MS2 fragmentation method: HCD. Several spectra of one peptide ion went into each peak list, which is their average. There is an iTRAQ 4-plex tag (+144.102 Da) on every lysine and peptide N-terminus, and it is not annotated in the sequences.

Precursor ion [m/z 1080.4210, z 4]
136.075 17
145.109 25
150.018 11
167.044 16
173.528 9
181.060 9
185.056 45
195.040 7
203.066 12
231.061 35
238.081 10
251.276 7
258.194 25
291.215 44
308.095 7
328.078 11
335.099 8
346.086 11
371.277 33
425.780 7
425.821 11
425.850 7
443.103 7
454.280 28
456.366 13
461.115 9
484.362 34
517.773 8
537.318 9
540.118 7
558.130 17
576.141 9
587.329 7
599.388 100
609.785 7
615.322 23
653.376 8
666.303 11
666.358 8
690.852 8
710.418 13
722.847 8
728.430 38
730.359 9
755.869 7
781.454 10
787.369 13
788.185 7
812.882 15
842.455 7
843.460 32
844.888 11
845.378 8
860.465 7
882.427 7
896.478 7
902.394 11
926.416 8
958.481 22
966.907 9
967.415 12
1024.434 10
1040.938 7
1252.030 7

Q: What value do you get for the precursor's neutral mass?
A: Subtract 1.00728 from the m/z and multiply the result by 4: 4317.655 Da.

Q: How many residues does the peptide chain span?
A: Number of residues: 33.

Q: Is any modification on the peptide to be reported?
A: Yes, this peptide has oxidation on M31.

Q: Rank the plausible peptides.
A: IILDEDDDDDDDDDDDYDDEDDEINRDSEEM(ox)YK (99%)

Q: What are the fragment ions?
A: 599.388 (b4); 185.056 (int DS-H2O); 291.215 (y1); 728.430 (b5); 231.061 (int DD); 484.362 (b3); 371.277 (b2); 843.460 (b6); 454.280 (y2); 145.109 (whole tag); 258.194 (b1); 958.481 (b7); 136.075 (immonium Y); 812.882 (y12-CH4SO²⁺); 787.369 (y11²⁺); 710.418 (b5-H2O); 456.366 (a3); 967.415 (y14²⁺+i); 203.066 (int DS); 902.394 (y13²⁺); 844.888 (y12²⁺); 346.086 (int DDD); 666.303 (y9²⁺); 1024.434 (y15²⁺); 730.359 (y4); 537.318 (y3-CH4SO); 966.907 (y14²⁺); 461.115 (int DDDD); 845.378 (y12²⁺+i); 722.847 (y10²⁺); 690.852 (y10-CH4SO²⁺); 666.358 (y4-CH4SO); 882.427 (y6-CH4SO)

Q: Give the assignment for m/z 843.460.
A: That peak, m/z 843.460, is b6: the first 6 residues (IILDED), charge 1+.

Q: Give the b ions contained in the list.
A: b1, b2, b3, b4, b5, b6 and b7.

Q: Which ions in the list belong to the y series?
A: y1, y2, y4, y9, y10, y11, y12, y13, y14 and y15.